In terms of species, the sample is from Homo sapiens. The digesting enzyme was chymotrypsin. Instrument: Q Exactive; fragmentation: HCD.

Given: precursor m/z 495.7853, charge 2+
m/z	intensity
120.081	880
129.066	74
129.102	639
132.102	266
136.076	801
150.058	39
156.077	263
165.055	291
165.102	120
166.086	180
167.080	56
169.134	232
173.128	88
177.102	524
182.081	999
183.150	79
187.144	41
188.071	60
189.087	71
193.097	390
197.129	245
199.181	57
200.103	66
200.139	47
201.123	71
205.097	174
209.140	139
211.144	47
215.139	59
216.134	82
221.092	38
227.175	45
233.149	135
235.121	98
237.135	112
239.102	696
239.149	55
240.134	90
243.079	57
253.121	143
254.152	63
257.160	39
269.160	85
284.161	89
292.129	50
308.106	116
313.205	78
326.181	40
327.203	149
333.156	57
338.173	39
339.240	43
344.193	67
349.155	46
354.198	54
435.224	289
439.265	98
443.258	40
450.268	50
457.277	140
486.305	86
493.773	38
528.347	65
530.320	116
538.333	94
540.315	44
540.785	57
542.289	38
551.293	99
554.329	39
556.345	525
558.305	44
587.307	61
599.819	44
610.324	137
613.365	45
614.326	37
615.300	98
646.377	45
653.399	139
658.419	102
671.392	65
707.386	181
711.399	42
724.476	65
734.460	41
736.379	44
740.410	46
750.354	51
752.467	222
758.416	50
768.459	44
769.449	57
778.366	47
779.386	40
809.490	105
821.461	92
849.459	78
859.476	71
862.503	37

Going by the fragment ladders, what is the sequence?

The precursor at m/z 495.7853 with charge 2+ has a neutral mass of 989.556 Da.

y-ion ladder, read starting at the C-terminus, from H2O plus a proton (19.018):
y1 182.081: +163.063 = Y
y2 239.102: +57.021 = G
y3 338.173: +99.071 = V
y4 435.224: +97.051 = P
y ion 862.503: +427.279 = an unassigned stretch
Last y -> MH+ (whole peptide): 128.06 = perhaps Q, or A + G (order unknown)

b ladder (N-terminus first), start = proton (1.007):
b ion 129.066: +128.059 = perhaps Q, or A + G (order unknown)
b ion 344.193: +215.127 = perhaps K + S (order unknown)
b ion 457.277: +113.084 = L/I
b ion 556.345: +99.068 = V
b ion 653.399: +97.054 = P
b ion 752.467: +99.068 = V
b ion 809.490: +57.023 = G
From the last b ion up to MH+ less water: 163.06 = Y

From these steps alone: <128.059><215.127>LVPVGY. L is written for L/I.

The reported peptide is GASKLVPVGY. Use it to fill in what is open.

- GA: calculated 128.059, observed 128.059
- SK: calculated 215.127, observed 215.127
Total: 989.555 Da calculated, 989.556 Da from the precursor.

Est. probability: 98%
Peak identities:
129.066 → b2
136.076 → imm Y
182.081 → y1
221.092 → y2-H2O
239.102 → y2
254.152 → internal PVG
326.181 → b4-H2O
327.203 → b7 2+
338.173 → y3
344.193 → b4
435.224 → y4
439.265 → b5-H2O
457.277 → b5
528.347 → a6
538.333 → b6-H2O
556.345 → b6
653.399 → b7
724.476 → a8
734.460 → b8-H2O
752.467 → b8
809.490 → b9
862.503 → y8